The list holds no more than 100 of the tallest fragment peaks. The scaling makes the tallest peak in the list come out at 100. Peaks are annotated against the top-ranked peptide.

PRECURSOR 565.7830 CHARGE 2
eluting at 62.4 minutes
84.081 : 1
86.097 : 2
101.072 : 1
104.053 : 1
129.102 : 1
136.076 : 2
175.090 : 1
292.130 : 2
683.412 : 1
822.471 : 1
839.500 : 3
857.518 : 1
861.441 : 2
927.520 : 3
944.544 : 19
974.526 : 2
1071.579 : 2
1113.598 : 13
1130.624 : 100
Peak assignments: 175.090 is a2; 84.081 is imm K-NH3; 86.097 is imm L/I; 101.072 is imm Q; 104.053 is imm M; 136.076 is imm Y
Sequence: MAYKDLYQV (tentative, 60%); alternatively something unlisted (tentative, 40%)

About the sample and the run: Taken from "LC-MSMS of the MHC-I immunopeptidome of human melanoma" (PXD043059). Species: Homo sapiens. Sample conditions: extract: MHC class I immunoprecipitated peptides. Digestion protocol: none (no protease). Mass spectrometer used: orbitrap.